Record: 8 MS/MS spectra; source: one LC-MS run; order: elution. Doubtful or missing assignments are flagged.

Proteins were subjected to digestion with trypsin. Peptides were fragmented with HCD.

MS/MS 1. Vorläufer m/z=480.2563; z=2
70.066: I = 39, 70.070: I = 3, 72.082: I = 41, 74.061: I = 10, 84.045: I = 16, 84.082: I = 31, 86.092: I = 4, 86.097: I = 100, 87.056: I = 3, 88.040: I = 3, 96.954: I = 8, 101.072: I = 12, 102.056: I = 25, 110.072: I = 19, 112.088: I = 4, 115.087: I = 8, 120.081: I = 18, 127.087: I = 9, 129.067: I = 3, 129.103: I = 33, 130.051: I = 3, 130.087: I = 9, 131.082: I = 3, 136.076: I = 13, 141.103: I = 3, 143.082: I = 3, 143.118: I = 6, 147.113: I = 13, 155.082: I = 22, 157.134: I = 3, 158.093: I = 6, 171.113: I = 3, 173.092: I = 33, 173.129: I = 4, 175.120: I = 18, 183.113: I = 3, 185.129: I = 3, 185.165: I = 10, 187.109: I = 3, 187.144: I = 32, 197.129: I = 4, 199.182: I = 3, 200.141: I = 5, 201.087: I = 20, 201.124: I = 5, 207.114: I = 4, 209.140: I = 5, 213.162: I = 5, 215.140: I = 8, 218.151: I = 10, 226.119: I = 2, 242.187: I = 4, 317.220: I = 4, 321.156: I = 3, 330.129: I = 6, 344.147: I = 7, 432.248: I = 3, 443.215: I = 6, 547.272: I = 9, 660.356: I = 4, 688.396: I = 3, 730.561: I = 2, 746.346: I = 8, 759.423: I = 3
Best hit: AEVIDDVAK
Posterior probability: 99%
Calculated mass: 958.4971 Da
Precursor mass error: +1.0 ppm
Bond coverage: 7 of 8
Order not shown by the fragments: A1-E2
Ion assignments:
72.08: imm V
84.05: imm E-H2O
84.08: imm K-NH3
86.10: imm L/I
88.04: imm D
102.06: imm E
129.10: y1-H2O
130.09: y1-NH3
147.11: y1
173.09: a2
200.14: y2-H2O
201.09: b2
201.12: y2-NH3
218.15: y2
317.22: y3
330.13: int DDV
344.15: int IDD
432.25: y4
443.22: int VIDD
547.27: y5
660.36: y6
759.42: y7

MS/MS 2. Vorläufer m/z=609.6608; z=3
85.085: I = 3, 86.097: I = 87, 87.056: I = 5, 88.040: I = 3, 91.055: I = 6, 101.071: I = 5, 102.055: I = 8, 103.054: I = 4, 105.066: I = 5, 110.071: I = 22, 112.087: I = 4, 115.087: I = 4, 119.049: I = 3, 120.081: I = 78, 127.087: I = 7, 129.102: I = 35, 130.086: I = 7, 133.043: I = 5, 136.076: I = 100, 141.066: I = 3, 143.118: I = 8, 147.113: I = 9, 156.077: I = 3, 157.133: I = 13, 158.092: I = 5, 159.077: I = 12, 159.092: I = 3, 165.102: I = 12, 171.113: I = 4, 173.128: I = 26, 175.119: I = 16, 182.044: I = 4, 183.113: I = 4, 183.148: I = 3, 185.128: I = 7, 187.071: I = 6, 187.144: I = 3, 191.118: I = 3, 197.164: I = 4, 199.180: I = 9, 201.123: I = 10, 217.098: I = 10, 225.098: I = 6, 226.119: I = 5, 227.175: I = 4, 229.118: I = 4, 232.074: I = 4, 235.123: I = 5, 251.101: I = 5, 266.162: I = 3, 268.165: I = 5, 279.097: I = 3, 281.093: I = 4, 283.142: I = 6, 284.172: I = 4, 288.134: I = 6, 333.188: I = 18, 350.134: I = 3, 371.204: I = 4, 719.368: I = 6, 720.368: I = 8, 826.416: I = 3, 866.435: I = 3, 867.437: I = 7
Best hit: KVLLLGLSC[+57.0215]DDLESHK
Posterior probability: 60%
Ion assignments:
86.10: imm L/I
88.04: imm D
102.06: imm E
110.07: imm H
129.10: y1-H2O
130.09: y1-NH3
133.04: imm C(cam)
147.11: y1
266.16: y2-H2O
284.17: y2
371.20: y3
720.37: b13-NH3++
Further peaks fit a co-eluting peptide: DAYFSAIDGTR/2 at m/z 608.29, with y1 175.12, b2 187.07, y3 333.19, b3 350.13, y7 719.37, y8 866.44

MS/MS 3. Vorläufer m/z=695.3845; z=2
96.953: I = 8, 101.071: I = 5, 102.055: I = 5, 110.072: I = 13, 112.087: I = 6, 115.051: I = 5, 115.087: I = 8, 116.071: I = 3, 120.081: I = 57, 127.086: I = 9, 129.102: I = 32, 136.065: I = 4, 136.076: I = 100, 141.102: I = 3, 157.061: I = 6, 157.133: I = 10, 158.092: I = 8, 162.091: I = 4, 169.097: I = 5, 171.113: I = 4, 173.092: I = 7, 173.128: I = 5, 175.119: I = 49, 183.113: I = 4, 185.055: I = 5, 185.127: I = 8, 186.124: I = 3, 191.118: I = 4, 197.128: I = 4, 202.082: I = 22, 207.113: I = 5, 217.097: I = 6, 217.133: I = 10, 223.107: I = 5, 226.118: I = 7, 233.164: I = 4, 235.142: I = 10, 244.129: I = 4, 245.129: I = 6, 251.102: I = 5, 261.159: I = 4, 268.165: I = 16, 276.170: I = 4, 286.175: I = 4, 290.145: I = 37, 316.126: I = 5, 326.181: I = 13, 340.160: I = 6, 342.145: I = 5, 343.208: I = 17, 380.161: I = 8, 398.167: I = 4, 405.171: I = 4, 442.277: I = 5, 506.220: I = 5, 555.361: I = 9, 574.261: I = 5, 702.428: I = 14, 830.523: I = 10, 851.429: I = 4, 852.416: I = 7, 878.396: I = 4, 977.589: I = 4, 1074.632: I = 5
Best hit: SNNPFKFLVPAR
Posterior probability: 99%
Calculated mass: 1388.7565 Da
Precursor mass error: -1.5 ppm
Bond coverage: 9 of 11
Order not shown by the fragments: S1-N2, P10-A11
Ion assignments:
112.09: imm R-NH3
120.08: imm F
158.09: y1-NH3
175.12: y1
185.06: b2-NH3
202.08: b2
268.17: int VPA
316.13: b3
326.18: y3-NH3
343.21: y3
442.28: y4
555.36: y5
702.43: y6
830.52: y7
977.59: y8

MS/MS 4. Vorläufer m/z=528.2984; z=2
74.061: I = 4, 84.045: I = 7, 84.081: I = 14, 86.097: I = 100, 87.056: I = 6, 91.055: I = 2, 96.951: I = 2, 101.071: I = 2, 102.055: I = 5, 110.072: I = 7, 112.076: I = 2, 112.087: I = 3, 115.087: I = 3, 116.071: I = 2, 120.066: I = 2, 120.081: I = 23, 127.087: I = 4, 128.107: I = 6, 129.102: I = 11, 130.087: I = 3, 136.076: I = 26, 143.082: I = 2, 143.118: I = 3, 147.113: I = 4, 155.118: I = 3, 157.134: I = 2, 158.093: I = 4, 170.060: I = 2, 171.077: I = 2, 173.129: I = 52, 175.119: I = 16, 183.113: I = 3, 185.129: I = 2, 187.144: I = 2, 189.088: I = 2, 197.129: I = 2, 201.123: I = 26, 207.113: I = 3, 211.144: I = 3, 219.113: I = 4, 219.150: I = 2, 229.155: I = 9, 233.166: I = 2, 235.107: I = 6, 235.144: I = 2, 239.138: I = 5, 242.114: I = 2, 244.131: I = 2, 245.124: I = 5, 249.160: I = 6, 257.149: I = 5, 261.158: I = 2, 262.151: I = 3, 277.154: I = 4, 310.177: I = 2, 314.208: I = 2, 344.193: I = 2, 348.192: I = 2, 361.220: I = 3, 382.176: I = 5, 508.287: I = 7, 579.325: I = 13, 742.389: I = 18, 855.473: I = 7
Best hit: SLIYAFVSR
Posterior probability: 99%
Calculated mass: 1054.5811 Da
Precursor mass error: +1.1 ppm
Bond coverage: 7 of 8
Order not shown by the fragments: S1-L2
Ion assignments:
86.10: imm L/I
112.09: imm R-NH3
120.08: imm F
136.08: imm Y
158.09: y1-NH3
173.13: a2
175.12: y1
183.11: b2-H2O
201.12: b2
207.11: int YA-CO
219.11: int AF
235.11: int YA
245.12: y2-NH3
249.16: int IY-CO
262.15: y2
277.15: int IY
314.21: b3
344.19: y3-NH3
348.19: int IYA
361.22: y3
382.18: int YAF
508.29: y4
579.33: y5
742.39: y6
855.47: y7

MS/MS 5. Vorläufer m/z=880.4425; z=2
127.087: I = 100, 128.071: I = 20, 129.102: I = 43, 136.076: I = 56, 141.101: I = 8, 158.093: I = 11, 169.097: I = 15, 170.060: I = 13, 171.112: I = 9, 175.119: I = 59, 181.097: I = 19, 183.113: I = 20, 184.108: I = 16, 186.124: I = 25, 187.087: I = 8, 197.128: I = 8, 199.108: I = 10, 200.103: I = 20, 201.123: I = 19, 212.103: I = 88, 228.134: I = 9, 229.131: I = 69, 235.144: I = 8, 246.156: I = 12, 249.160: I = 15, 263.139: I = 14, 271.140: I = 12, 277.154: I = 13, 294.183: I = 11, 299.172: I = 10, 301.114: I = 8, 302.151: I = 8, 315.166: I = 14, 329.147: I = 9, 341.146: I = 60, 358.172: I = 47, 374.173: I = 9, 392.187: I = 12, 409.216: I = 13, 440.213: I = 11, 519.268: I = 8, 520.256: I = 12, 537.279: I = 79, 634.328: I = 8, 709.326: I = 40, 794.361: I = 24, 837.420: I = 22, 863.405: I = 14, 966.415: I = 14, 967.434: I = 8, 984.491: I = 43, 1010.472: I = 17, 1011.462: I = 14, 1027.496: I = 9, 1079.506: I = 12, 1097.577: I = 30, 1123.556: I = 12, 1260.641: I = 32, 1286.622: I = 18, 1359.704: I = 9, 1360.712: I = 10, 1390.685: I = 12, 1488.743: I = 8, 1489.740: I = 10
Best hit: AAVGAPTILGDC[+57.0215]PFSQR
Posterior probability: 98%
Calculated mass: 1758.8723 Da
Precursor mass error: -1.1 ppm
Bond coverage: 8 of 16
Order not shown by the fragments: A1-G4, P6-I8, G10-D11, F14-Q16
Ion assignments:
158.09: y1-NH3
175.12: y1
299.17: b4
519.27: y4-H2O
520.26: y4-NH3
537.28: y4
634.33: y5
794.36: y6
966.42: y8
1079.51: y9
1390.69: y12

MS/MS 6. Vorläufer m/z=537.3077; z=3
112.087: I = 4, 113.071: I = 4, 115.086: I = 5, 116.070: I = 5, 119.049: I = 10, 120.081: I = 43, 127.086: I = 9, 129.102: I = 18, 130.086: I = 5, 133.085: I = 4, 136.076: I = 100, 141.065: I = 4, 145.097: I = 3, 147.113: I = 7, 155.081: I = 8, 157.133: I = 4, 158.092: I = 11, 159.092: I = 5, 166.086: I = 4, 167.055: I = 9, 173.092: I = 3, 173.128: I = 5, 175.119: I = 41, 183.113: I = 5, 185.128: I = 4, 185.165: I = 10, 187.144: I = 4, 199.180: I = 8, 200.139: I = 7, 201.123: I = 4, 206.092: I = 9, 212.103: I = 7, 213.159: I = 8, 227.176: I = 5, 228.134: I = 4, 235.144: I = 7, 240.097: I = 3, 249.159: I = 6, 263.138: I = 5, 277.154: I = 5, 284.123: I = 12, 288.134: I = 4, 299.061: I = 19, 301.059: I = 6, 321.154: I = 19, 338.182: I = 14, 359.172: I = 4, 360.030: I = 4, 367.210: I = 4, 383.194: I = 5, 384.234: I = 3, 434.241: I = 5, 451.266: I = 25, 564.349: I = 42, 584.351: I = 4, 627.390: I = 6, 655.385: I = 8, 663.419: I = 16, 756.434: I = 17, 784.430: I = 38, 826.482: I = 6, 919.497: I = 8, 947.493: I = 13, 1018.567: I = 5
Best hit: NLRLSAEYVLLYR
Posterior probability: 99%
Calculated mass: 1608.8988 Da
Precursor mass error: +1.5 ppm
Bond coverage: 10 of 12
Order not shown by the fragments: N1-L2, L4-S5
Ion assignments:
112.09: imm R-NH3
136.08: imm Y
158.09: y1-NH3
173.13: int LS-CO
175.12: y1
183.11: int LS-H2O
185.17: int VL-CO
199.18: int LL-CO
200.14: a2
201.12: int LS
213.16: int VL
227.18: int LL
228.13: b2
235.14: int YV-CO
249.16: int LY-CO
263.14: int YV
277.15: int LY
321.15: y2-NH3
338.18: y2
367.21: b3-NH3
384.23: b3
434.24: y3-NH3
451.27: y3
564.35: y4
584.35: b5
627.39: a6
655.39: b6
663.42: y5
756.43: a7
784.43: b7
826.48: y6
919.50: a8
947.49: b8

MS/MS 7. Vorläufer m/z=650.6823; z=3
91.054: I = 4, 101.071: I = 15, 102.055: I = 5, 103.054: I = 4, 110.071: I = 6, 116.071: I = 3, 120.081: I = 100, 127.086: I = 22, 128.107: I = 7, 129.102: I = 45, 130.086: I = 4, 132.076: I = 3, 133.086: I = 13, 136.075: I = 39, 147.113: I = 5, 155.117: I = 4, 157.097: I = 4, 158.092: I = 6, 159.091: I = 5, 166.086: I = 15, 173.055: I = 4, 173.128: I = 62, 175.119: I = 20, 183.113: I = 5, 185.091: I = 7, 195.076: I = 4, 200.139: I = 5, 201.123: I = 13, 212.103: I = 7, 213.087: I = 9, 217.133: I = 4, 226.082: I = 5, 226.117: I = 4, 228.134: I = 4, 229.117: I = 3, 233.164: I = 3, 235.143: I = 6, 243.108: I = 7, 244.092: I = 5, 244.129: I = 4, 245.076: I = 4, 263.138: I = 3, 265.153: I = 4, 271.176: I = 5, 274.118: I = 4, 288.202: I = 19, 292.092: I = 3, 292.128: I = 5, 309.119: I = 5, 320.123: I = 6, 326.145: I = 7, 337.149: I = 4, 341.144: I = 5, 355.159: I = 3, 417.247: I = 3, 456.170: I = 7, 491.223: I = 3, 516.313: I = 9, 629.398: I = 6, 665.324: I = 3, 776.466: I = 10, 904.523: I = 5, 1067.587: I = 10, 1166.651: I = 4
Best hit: SIPDQDKVYQFIVEIR
Posterior probability: 99%
Calculated mass: 1949.0258 Da
Precursor mass error: -0.4 ppm
Bond coverage: 10 of 15
Order not shown by the fragments: S1-I2, P3-K7
Ion assignments:
101.07: imm Q
102.06: imm E
120.08: imm F
136.08: imm Y
158.09: y1-NH3
173.13: a2
175.12: y1
183.11: b2-H2O
185.09: int PD-CO
201.12: b2
213.09: int PD
229.12: int VE
235.14: int VY-CO
244.09: int DQ
244.13: int DK
263.14: int VY
271.18: y2-NH3
288.20: y2
292.13: int YQ
341.14: int PDQ
417.25: y3
456.17: int PDQD
516.31: y4
629.40: y5
776.47: y6
904.52: y7
1067.59: y8
1166.65: y9

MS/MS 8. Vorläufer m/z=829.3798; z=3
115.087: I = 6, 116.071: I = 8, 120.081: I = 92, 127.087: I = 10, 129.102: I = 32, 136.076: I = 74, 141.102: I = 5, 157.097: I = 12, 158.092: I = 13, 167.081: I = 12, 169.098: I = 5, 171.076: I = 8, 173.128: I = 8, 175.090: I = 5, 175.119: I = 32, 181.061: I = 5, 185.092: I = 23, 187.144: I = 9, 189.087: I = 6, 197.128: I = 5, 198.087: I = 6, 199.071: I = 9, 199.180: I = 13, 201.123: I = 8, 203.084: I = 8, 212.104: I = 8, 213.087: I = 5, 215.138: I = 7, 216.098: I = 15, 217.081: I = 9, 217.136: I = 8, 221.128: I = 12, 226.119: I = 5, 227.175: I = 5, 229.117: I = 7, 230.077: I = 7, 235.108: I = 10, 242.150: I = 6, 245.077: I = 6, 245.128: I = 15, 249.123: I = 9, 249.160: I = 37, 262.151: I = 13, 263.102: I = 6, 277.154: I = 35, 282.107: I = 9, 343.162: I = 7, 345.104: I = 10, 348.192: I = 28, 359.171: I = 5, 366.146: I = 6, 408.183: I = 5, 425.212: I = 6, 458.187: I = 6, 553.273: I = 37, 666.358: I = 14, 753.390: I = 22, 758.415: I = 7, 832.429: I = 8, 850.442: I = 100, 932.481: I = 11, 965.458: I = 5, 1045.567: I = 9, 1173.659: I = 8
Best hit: IYAMFTNTDESTFDPSIGAYSR
Posterior probability: 90%
Calculated mass: 2485.1108 Da
Precursor mass error: +2.7 ppm
Bond coverage: 9 of 21
Order not shown by the fragments: I1-Y2, M4-D14, G18-A19
Ion assignments:
120.08: imm F
136.08: imm Y
157.10: int PS-CO
158.09: y1-NH3
167.08: int PS-H2O
171.08: int ST-H2O
173.13: int SI-CO
175.09: int AM-CO
175.12: y1
185.09: int PS
189.09: int ST
198.09: int TN-H2O
199.07: int TD-H2O
201.12: int SI
203.08: int AM
213.09: int DP
216.10: int TN
217.08: int TD
221.13: int FT-CO
235.11: int YA
242.15: int IGA
245.08: int DE
245.13: y2-NH3
249.12: int FT
249.16: a2
262.15: y2
263.10: int FD
277.15: b2
348.19: b3
366.15: int YAM
408.18: y3-NH3
425.21: y3
553.27: y5
666.36: y6
753.39: y7
832.43: y8-H2O
850.44: y8
Further peaks fit a co-eluting peptide: IITHPNFNGNTLDNDIMLIKLSSPATLNSR/4 at m/z 828.19, with b2 227.18, y7 758.42, y9 932.48, y10 1045.57, y11 1173.66